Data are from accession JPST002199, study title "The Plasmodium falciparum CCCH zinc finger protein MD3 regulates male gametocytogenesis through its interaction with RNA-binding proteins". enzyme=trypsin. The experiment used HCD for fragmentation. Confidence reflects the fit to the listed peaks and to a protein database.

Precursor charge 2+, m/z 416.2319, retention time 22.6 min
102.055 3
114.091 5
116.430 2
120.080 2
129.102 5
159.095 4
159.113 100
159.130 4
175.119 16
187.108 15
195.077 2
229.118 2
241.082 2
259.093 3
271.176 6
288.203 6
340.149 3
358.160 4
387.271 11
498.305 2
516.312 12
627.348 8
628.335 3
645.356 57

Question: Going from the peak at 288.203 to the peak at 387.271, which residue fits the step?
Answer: Taking the difference yields 99.068, in agreement with valine (V), residue mass 99.068.

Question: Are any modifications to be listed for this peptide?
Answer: No modifications to list.

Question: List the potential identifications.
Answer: SVEEVLR
Confidence: almost certain, 99%
Next best: none in contention

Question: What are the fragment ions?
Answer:
- 175.119: y1
- 288.203: y2
- 387.271: y3
- 516.312: y4
- 645.356: y5
- 187.108: b2
- 271.176: y2-NH3
- 498.305: y4-H2O
- 627.348: y5-H2O
- 628.335: y5-NH3
- 159.113: a2
- 229.118: internal-VE
- 241.082: internal-EE-H2O
- 259.093: internal-EE
- 340.149: internal-VEE-H2O
- 358.160: internal-VEE
- 102.055: immonium E

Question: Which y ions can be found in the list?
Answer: y1, y2, y3, y4 and y5.

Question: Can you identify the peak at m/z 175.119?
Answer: It is y1 at m/z 175.119: the last residue (R), charge 1+.